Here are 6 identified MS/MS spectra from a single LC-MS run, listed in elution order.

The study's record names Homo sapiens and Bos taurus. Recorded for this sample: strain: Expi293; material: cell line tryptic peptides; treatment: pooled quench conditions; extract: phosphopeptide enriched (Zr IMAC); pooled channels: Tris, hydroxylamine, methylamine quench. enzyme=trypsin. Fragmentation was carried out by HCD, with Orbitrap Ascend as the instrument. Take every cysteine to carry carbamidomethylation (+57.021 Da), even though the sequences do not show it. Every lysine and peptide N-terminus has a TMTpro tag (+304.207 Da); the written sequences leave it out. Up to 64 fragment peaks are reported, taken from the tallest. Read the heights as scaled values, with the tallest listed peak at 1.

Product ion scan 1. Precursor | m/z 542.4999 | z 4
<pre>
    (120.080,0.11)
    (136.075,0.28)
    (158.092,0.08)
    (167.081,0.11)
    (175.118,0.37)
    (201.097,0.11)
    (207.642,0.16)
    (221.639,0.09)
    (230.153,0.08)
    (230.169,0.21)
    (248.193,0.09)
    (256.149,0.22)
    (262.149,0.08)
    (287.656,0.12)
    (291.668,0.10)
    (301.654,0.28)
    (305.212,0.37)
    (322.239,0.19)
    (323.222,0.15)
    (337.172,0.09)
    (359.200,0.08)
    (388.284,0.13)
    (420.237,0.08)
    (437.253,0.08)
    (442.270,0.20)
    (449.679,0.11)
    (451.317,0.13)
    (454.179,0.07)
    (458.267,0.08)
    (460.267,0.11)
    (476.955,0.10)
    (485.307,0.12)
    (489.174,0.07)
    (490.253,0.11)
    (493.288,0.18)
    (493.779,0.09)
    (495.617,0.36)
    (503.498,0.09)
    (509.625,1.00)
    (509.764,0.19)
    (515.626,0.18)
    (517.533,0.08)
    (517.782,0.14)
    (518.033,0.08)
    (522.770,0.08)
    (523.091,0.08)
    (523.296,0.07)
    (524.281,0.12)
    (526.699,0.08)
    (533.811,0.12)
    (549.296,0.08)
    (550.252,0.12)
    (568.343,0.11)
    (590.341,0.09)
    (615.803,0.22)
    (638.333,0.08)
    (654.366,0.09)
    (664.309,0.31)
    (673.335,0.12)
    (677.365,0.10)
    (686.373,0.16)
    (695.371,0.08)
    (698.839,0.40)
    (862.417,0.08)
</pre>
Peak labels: {"y1": 175.118, "y2": 262.149, "y5": 549.296, "y8": 862.417, "y9++": 509.764, "y11++": 615.803, "b1": 442.270, "b1++": 221.639, "b2++": 301.654, "b3": 673.335, "b3++": 337.172, "y1-NH3": 158.092, "y13-H3PO4++": 698.839, "tag ion": 305.212}
First choice: HCAPS[Phospho]PDRSPELSSSR
Confidence: near certain, 99%
Cleavages seen: 9 of 15
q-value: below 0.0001
Precursor neutral mass: 2165.970 Da

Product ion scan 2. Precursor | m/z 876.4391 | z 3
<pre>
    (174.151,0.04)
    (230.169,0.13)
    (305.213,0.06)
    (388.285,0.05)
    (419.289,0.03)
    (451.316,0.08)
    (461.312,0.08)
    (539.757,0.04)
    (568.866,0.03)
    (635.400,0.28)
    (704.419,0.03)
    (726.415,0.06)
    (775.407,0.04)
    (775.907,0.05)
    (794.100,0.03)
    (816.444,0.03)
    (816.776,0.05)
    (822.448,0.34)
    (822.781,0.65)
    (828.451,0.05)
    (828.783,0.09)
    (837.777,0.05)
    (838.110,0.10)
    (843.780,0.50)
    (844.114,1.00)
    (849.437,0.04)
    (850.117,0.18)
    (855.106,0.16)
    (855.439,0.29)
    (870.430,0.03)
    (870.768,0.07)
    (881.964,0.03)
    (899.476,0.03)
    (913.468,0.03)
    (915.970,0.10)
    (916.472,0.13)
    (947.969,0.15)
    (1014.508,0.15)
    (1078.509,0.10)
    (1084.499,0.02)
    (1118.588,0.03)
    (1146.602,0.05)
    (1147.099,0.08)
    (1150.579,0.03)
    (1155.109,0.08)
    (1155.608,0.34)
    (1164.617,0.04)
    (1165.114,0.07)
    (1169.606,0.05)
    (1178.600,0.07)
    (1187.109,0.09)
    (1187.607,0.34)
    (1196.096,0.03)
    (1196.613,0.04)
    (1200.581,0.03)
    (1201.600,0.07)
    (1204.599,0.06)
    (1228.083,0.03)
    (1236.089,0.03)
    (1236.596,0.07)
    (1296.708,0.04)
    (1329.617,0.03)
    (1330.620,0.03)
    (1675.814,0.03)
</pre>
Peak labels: {"y1": 451.316, "y3": 635.400, "y8++": 775.407, "b1": 461.312, "b6": 1078.509, "b6++": 539.757, "y4-H3PO4": 704.419, "y5-H3PO4++": 568.866, "y8-H3PO4++": 726.415, "b6-CH4SO": 1014.508, "b9-CH4SO": 1329.617, "b11-H3PO4++": 947.969, "precursor-H3PO4+++": 843.780, "precursor-CH4SO+++": 855.106, "precursor-H2O+++": 870.430, "precursor-NH3+++": 870.768, "tag ion": 305.213, "y8++ isotope": 775.907, "precursor-H3PO4+++ isotope": 844.114, "precursor-CH4SO+++ isotope": 855.439, "b9-CH4SO isotope": 1330.620}
First choice: RPM[Oxidation]EEDGEEKS[Phospho]PSK
Confidence: very likely, 90%
Cleavages seen: 4 of 13
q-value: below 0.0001
Precursor neutral mass: 2626.295 Da

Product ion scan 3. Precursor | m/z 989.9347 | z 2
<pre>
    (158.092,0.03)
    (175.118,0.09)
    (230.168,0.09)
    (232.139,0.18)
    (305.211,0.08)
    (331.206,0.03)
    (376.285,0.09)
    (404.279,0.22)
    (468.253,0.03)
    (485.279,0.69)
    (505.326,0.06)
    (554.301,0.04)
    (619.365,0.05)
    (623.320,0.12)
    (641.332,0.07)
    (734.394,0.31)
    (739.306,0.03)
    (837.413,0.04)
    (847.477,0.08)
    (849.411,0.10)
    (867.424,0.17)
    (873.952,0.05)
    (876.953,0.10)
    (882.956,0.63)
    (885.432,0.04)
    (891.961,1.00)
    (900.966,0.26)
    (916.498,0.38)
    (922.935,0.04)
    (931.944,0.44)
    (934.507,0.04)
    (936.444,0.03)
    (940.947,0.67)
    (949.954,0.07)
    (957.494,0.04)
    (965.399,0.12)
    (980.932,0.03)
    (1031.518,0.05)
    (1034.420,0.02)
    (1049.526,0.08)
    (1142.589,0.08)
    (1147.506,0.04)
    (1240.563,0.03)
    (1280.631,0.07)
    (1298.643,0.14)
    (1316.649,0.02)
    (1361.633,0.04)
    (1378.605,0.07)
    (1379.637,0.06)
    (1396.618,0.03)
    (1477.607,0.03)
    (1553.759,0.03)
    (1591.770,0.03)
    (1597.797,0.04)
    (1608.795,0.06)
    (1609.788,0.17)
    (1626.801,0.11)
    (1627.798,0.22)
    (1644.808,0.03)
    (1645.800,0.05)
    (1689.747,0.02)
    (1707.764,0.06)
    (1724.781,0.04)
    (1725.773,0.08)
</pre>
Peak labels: {"y1": 175.118, "y2": 232.139, "y3": 331.206, "y5": 485.279, "y7": 739.306, "y9": 965.399, "b1": 404.279, "b2": 505.326, "b3": 619.365, "b4": 734.394, "b5": 847.477, "b8": 1240.563, "y1-NH3": 158.092, "y5-NH3": 468.253, "y6-H3PO4": 554.301, "y7-H3PO4": 641.332, "y9-H3PO4": 867.424, "y10-H3PO4": 1034.420, "y11-H3PO4": 1147.506, "y14-H3PO4": 1477.607, "b6-H3PO4": 916.498, "b8-H3PO4": 1142.589, "b10-H3PO4": 1396.618, "a1": 376.285, "precursor-H3PO4++": 940.947, "precursor-H2O++": 980.932, "tag ion": 305.211}
First choice: VTNDIS[Phospho]PESS[Phospho]PGVGR
Confidence: near certain, 98%
Cleavages seen: 11 of 14
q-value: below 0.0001
Precursor neutral mass: 1977.855 Da

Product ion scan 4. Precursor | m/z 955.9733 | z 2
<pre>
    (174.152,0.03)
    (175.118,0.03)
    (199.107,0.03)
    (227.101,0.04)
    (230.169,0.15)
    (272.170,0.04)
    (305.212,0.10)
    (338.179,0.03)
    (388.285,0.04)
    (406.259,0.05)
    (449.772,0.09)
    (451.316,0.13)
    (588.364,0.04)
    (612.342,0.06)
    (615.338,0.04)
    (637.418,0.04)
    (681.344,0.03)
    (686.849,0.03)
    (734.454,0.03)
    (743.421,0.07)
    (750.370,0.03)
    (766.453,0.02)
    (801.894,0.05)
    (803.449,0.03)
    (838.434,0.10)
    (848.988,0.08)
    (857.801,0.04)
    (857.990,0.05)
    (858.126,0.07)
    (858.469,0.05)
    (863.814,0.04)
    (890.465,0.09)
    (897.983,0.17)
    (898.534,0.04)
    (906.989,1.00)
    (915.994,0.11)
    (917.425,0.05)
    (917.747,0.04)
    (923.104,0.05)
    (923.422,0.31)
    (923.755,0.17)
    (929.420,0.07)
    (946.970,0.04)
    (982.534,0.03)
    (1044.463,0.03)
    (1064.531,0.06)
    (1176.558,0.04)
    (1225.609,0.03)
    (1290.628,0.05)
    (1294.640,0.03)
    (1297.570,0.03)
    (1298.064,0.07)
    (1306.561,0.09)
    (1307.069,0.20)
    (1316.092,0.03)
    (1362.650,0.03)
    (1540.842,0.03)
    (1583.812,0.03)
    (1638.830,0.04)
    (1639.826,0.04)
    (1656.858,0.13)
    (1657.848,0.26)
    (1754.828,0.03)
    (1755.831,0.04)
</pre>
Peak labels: {"y1": 451.316, "y3": 637.418, "y4": 766.453, "y6": 982.534, "y8": 1225.609, "b1": 406.259, "b5": 929.420, "y9-H3PO4": 1294.640, "b3-H3PO4": 588.364, "b8-H3PO4": 1176.558, "b10-H3PO4": 1362.650, "precursor-H3PO4++": 906.989, "precursor-H2O++": 946.970, "tag ion": 305.212}
First choice: TLS[Phospho]NESEESVK
Confidence: near certain, 99%
Cleavages seen: 6 of 10
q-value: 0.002
Precursor neutral mass: 1909.932 Da

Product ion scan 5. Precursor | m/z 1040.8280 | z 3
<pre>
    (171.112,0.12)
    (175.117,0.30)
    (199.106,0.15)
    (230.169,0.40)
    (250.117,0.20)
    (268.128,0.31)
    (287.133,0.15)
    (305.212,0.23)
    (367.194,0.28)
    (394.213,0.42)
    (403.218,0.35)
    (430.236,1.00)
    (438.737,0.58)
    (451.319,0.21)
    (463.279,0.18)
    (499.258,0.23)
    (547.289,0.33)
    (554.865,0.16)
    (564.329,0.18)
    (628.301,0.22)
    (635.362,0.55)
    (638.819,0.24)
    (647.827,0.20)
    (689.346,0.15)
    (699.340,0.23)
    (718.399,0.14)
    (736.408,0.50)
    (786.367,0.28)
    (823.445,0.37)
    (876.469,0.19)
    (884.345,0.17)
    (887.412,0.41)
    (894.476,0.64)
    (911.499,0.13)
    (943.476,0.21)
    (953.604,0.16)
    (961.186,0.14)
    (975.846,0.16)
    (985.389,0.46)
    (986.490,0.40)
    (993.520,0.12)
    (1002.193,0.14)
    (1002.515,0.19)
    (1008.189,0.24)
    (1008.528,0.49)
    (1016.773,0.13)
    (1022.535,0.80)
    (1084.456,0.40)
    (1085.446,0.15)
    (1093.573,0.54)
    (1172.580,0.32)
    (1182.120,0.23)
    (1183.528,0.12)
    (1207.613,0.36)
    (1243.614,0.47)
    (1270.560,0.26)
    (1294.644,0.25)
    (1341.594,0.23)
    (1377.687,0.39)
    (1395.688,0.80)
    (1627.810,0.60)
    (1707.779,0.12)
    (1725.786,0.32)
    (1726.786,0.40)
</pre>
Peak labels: {"y1": 175.117, "y4": 430.236, "y8": 884.345, "y9": 985.389, "y10": 1084.456, "y11": 1183.528, "y12": 1270.560, "y13": 1341.594, "y17": 1725.786, "b2": 463.279, "b3": 564.329, "b4": 635.362, "b5": 736.408, "b6": 823.445, "b7": 894.476, "b8": 1022.535, "b9": 1093.573, "b10": 1207.613, "b11": 1294.644, "b12": 1395.688, "y5-H3PO4": 499.258, "y6-H3PO4": 628.301, "y7-H3PO4": 699.340, "y8-H3PO4": 786.367, "y9-H3PO4": 887.412, "y10-H3PO4": 986.490, "y12-H3PO4": 1172.580, "y13-H3PO4": 1243.614, "y17-H3PO4": 1627.810, "y17-H2O": 1707.779, "b5-H2O": 718.399, "b7-H2O": 876.469, "b12-H2O": 1377.687, "int. VA": 171.112, "int. TP": 199.106, "int. SAQ": 287.133, "tag ion": 305.212, "y17 isotope": 1726.786}
First choice: GTTATSAQANSTPTSVASVVTSAES[Phospho]PASR
Confidence: near certain, 98%
Cleavages seen: 19 of 28
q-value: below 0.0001
Precursor neutral mass: 3119.462 Da

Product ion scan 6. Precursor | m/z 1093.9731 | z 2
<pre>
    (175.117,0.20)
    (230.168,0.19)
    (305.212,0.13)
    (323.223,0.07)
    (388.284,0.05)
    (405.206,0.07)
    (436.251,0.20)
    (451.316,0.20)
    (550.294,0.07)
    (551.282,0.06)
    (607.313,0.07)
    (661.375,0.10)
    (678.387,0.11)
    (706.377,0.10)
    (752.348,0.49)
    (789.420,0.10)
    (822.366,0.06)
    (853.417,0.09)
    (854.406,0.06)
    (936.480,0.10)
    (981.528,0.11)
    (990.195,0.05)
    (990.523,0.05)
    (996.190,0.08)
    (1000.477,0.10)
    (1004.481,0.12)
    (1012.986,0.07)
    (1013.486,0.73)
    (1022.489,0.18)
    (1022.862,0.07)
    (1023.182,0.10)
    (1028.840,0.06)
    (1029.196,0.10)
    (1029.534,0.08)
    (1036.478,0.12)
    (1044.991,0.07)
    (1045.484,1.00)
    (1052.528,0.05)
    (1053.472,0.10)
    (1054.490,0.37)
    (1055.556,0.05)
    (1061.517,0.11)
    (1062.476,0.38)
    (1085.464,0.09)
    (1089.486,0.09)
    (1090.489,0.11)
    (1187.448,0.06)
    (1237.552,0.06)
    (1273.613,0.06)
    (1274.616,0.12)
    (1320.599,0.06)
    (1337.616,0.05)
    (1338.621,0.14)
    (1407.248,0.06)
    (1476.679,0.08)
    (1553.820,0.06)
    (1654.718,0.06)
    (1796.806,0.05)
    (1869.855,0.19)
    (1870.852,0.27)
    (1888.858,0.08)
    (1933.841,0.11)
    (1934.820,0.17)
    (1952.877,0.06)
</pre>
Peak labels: {"y1": 175.117, "y3": 405.206, "y6": 752.348, "y10": 1187.448, "b1": 436.251, "b2": 550.294, "b3": 607.313, "b4": 706.377, "b5": 853.417, "b6": 1000.477, "y10-H3PO4": 1089.486, "b5-CH4SO": 789.420, "b6-CH4SO": 936.480, "b10-H3PO4": 1337.616, "a4": 678.387, "precursor-H3PO4++": 1044.991, "precursor-NH3++": 1085.464, "tag ion": 305.212, "y10-H3PO4 isotope": 1090.489}
First choice: MNGVM[Oxidation]FPGNS[Phospho]PSYTER
Confidence: near certain, 99%
Cleavages seen: 9 of 15
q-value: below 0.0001
Precursor neutral mass: 2185.932 Da